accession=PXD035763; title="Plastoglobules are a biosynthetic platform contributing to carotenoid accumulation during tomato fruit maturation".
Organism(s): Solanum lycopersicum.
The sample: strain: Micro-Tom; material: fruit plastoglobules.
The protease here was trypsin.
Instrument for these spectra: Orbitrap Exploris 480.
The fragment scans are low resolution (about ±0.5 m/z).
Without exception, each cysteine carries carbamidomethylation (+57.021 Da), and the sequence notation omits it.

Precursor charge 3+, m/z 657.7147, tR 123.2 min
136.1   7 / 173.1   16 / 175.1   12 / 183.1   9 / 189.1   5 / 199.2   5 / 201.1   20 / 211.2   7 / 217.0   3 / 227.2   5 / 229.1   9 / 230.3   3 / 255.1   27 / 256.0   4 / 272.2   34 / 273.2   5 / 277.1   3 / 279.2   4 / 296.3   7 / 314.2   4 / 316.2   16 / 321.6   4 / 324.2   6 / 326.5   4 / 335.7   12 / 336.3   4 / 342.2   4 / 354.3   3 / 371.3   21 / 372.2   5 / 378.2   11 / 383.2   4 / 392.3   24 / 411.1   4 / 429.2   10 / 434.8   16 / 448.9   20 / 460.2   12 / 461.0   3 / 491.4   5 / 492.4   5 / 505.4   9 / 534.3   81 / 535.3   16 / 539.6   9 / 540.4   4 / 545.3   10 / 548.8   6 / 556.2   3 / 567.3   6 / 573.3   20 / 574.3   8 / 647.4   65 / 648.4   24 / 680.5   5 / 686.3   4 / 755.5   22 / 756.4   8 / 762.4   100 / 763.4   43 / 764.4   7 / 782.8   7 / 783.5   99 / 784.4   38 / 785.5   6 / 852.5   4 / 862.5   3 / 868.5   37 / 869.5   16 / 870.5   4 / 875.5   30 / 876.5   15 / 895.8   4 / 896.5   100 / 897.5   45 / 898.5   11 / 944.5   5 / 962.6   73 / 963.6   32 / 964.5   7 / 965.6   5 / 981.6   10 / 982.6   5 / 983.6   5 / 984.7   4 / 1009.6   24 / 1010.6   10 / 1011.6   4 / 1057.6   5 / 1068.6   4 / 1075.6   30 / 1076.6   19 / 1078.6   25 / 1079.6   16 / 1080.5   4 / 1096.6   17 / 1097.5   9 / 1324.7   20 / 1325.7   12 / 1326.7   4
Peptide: SESRIPLILSLDIYVPR
Confidence: very strong
PTMs: none | Formula: C90H151N23O26 | Precursor mass error: +1.1 ppm | Share of listed intensity explained: 75% | Source protein: Linoleate 9S-lipoxygenase A (LOX1.1, P38415) | Species: Solanum lycopersicum | Residues the ladder does not order: S1-E2, S3-R4
Identified fragments:
ion	m/z
immonium Y	136.1
y1	175.1
a2	189.1
b2-H2O	199.2
b2	217.0
y2	272.2
y5(2+)	324.2
b6(2+)	335.7
y3-NH3	354.3
y3	371.3
y3 13C	372.2
b7(2+)	392.3
b8(2+)	448.9
b4	460.2
b4 13C	461.0
b9(2+)	505.4
y4	534.3
y4 13C	535.3
a5	545.3
b10(2+)	548.8
b5	573.3
b5 13C	574.3
y5	647.4
y5 13C	648.4
a7	755.5
y6	762.4
y6 13C	763.4
b7	783.5
b7 13C	784.4
y7	875.5
y7 13C	876.5
b8	896.5
b8 13C	897.5
y8-H2O	944.5
y8	962.6
y8 13C	963.6
b9	1009.6
b9 13C	1010.6
y9	1075.6
y9 13C	1076.6
b10-H2O	1078.6
b10-H2O 13C	1079.6
b10	1096.6
b10 13C	1097.5
b12	1324.7
b12 13C	1325.7